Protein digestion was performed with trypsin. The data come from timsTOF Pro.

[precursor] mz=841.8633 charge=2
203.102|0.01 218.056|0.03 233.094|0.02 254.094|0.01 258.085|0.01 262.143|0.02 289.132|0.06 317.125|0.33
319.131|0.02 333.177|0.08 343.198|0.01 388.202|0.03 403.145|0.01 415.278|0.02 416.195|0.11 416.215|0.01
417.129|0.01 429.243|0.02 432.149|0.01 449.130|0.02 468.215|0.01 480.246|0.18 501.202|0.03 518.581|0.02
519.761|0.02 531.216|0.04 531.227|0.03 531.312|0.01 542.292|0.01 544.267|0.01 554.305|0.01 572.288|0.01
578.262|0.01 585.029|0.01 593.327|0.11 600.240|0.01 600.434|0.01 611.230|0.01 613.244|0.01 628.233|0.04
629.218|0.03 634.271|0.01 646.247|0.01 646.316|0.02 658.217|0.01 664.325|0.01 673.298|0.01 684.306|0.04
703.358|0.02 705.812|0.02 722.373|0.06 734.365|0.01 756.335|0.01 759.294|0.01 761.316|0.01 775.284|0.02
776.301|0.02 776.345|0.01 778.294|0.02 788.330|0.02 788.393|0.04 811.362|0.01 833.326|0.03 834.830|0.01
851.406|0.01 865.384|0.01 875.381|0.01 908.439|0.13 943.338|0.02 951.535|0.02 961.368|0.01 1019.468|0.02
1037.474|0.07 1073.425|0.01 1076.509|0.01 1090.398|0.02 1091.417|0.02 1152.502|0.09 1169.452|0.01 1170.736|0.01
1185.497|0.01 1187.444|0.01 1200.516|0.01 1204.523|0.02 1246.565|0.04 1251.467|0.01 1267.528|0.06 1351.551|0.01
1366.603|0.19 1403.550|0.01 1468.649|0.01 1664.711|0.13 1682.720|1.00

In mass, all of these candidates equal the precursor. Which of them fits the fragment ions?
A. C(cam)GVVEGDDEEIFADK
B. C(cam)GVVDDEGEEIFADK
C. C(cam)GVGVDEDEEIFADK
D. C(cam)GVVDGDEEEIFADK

Choice B (C(cam)GVVDDEGEEIFADK).

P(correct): 0.99
Fragment matches: 218.056 is b2 | 262.143 is y2 | 289.132 is a3 | 317.125 is b3 | 333.177 is y3 | 388.202 is a4 | 416.195 is b4 | 480.246 is y4 | 531.227 is b5 | 593.327 is y5 | 628.233 is b6-H2O | 634.271 is y11++ | 646.247 is b6 | 722.373 is y6 | 775.284 is b7 | 851.406 is y7 | 908.439 is y8 | 943.338 is b9-H2O | 961.368 is b9 | 1019.468 is y9-H2O | 1037.474 is y9 | 1090.398 is b10 | 1152.502 is y10 | 1267.528 is y11 | 1366.603 is y12 | 1403.550 is b13-H2O | 1682.720 is parent